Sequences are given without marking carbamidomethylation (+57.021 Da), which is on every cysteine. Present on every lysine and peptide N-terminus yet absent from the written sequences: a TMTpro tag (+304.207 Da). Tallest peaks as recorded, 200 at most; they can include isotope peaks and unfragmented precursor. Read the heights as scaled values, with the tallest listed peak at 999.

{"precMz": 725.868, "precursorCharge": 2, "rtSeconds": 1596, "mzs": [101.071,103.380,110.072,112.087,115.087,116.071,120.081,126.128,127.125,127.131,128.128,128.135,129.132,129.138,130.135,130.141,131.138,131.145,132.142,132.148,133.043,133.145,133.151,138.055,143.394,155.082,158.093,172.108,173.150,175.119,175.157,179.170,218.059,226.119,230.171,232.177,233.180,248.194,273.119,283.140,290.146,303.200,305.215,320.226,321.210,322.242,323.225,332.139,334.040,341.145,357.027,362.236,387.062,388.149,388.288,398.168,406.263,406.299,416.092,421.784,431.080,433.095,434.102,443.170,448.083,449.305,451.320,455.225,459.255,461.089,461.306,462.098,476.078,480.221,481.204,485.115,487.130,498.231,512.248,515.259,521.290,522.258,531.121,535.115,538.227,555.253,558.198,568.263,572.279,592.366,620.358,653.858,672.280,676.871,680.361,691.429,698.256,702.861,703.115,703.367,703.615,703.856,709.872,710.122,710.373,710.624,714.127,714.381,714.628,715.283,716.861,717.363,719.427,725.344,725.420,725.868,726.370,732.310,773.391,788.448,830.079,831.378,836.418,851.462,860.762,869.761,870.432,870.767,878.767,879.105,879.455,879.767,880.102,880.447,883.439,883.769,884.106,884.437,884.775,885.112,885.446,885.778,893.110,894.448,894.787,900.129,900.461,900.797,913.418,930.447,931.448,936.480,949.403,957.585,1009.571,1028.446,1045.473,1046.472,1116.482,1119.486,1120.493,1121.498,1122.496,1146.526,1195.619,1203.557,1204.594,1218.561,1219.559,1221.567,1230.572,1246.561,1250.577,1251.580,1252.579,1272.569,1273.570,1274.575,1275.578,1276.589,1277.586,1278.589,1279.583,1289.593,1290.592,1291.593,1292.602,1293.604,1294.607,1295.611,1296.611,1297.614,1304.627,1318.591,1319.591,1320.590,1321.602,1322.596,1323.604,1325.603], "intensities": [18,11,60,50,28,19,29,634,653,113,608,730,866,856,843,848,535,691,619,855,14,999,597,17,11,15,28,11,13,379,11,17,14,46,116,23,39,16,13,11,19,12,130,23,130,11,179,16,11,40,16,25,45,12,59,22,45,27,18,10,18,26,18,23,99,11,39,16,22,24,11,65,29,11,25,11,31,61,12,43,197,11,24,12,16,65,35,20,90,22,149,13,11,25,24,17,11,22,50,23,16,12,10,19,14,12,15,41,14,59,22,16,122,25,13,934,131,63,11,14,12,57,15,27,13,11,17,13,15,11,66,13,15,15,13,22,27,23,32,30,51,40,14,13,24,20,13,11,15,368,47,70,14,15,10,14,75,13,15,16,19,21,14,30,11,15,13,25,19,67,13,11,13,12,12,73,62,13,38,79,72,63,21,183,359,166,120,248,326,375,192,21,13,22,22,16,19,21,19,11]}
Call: TDVVCGPQDR (99%)
Theoretical neutral mass: 1449.7207 Da
Matched intensity: 72%
Backbone bonds with an ion: 8 of 9
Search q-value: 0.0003
Source protein: Tumor necrosis factor receptor superfamily member 5 (CD40, P25942)
Position in protein: 182-191
Organism: Homo sapiens
Order not shown by the fragments: P7-Q8
Peaks accounted for: 101.071 imm(Q); 112.087 imm(R-NH3); 126.128 reporter; 127.125 reporter; 127.131 reporter; 128.128 reporter; 128.135 reporter; 129.132 reporter; 129.138 reporter; 130.135 reporter; 130.141 reporter; 131.138 reporter; 131.145 reporter; 132.142 reporter; 132.148 reporter; 133.043 imm(C(cam)); 133.145 reporter; 133.151 reporter; 158.093 y1-NH3; 175.119 y1; 273.119 y2-NH3; 283.140 internal GPQ; 290.146 y2; 305.215 whole tag; 341.145 internal PQD; 398.168 internal GPQD; 406.263 b1; 443.170 internal CGPQ; 498.231 y4-NH3; 515.259 y4; 521.290 b2; 555.253 y5-NH3; 572.279 y5; 592.366 a3; 620.358 b3; 691.429 a4; 715.283 y6-NH3; 716.861 prec-H2O++; 717.363 prec-H2O++ isotope; 719.427 b4; 725.868 prec++; 726.370 prec++ isotope; 732.310 y6; 831.378 y7; 851.462 a5; 879.455 b5; 913.418 y8-NH3; 930.447 y8; 931.448 y8 isotope; 936.480 b6; 1028.446 y9-NH3; 1045.473 y9; 1046.472 y9 isotope

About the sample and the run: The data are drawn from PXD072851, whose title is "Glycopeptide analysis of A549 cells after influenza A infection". Recorded for this sample: organism: Homo sapiens; influenza A virus; strain: A549; material: cells; fraction: F14. Enzyme: trypsin. Peptides were fragmented with HCD.